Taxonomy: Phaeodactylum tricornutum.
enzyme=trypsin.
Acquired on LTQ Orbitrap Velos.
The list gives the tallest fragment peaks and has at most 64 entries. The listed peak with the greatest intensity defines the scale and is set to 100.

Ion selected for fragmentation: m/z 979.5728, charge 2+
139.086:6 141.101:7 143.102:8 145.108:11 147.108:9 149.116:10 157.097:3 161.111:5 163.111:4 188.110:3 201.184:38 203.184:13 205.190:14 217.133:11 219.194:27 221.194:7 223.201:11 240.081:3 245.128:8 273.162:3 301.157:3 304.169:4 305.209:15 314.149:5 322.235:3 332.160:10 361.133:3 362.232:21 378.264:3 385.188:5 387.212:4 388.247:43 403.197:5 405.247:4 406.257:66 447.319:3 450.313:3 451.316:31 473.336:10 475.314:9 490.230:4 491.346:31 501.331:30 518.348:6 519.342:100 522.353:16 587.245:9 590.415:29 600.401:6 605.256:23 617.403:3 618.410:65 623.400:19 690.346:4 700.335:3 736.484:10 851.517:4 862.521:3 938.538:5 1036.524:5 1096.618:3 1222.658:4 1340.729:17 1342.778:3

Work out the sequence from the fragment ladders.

The precursor ion at m/z 979.5728 carries charge 2+, so its neutral mass is 1957.131 Da.

y fragments, read from the C-terminus, starting with one water and one proton (19.018):
y1 451.316: +432.298 = K(+304.21)
y2 522.353: +71.037 = A
y3 623.400: +101.047 = T
y4 736.484: +113.084 = L/I
y5 851.517: +115.033 = D
y6 938.538: +87.021 = S
y8 1096.618: +158.080 = a gap consistent with A + S, or G + T
y10 1340.729: +244.111 = a gap consistent with F + P, or L/I + M
The gap from the last y ion to the whole peptide (MH+) is 617.41, which corresponds to a gap, left open

b series read N-terminus first; origin at a proton (1.007):
b1 406.257: +405.250 = T with the terminal +304.21
b2 519.342: +113.085 = L/I
b3 618.410: +99.068 = V
b 1222.658: +604.248 = a gap, left open

From these steps alone: [iTRAQ8plex]-TLV[244.111][158.080]SDLTAK[iTRAQ8plex]. Each L may be isoleucine.

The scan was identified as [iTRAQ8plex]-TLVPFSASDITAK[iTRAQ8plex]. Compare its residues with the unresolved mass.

244.111: PF, 244.121 by calculation
158.080: SA, 158.069 by calculation
Whole peptide: calculated 1957.135 Da, measured 1957.131.

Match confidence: 99%
Ion assignments: 217.133 (PF-CO internal); 245.128 (PF internal); 305.209 (cleaved tag); 314.149 (PFS-H2O internal); 332.160 (PFS internal); 361.133 (SASD internal); 378.264 (a1); 403.197 (PFSA internal); 406.257 (b1); 451.316 (y1); 490.230 (PFSAS internal); 491.346 (a2); 501.331 (b2-H2O); 519.342 (b2); 522.353 (y2); 590.415 (a3); 600.401 (b3-H2O); 605.256 (PFSASD internal); 618.410 (b3); 623.400 (y3); 736.484 (y4); 851.517 (y5); 938.538 (y6); 1096.618 (y8); 1222.658 (b9); 1340.729 (y10)